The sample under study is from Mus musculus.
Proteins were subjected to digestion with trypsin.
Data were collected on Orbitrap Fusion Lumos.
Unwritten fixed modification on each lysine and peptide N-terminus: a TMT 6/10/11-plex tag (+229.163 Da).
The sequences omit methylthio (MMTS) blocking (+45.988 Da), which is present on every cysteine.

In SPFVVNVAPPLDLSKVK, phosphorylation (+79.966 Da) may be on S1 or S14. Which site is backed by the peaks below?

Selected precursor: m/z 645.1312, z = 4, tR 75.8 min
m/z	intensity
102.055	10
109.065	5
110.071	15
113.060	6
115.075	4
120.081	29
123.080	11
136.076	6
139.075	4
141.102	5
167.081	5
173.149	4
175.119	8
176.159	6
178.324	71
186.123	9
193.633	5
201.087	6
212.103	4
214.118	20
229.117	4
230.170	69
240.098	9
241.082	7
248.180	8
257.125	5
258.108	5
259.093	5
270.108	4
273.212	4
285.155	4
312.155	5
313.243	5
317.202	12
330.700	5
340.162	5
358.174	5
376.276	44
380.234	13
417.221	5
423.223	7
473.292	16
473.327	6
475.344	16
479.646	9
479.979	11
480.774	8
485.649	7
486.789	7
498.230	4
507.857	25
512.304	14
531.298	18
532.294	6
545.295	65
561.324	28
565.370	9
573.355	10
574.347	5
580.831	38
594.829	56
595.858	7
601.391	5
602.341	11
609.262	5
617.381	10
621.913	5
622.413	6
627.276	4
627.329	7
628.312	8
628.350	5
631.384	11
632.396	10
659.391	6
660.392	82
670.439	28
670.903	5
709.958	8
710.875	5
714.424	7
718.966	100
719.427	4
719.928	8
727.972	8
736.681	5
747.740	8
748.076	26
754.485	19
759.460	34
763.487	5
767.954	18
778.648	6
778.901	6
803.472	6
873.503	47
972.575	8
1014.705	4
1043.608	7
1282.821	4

There is a fit between b4 at 660.392, b5 at 759.460 and b6 at 873.503 and S14, and none between b4 at 660.392, b5 at 759.460 and b6 at 873.503 and S1. With the modification at S14, the peptide reads SPFVVNVAPPLDLS[Phospho]KVK.

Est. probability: 0.99
Peak annotations:
* 718.966 = y9-H3PO4^2
* 660.392 = b4
* 230.170 = whole tag
* 873.503 = b6
* 376.276 = y1
* 759.460 = b5
* 120.081 = F immonium
* 670.439 = y8-H3PO4^2
* 561.324 = b3
* 507.857 = y5-H3PO4^2
* 754.485 = y10-H3PO4^2
* 767.954 = y9^2
* 475.344 = y2
* 512.304 = y9^3
* 317.202 = b1
* 632.396 = a4
* 565.370 = y6-H3PO4^2
* 972.575 = b7
* 1043.608 = b8
* 423.223 = int(PPLD)
* 803.472 = y10^2
* 622.413 = y7-H3PO4^2 13C
* 621.913 = y7-H3PO4^2
* 670.903 = y7^2
* 285.155 = int(NVA)
* 719.427 = y8^2
* 1014.705 = y5-H3PO4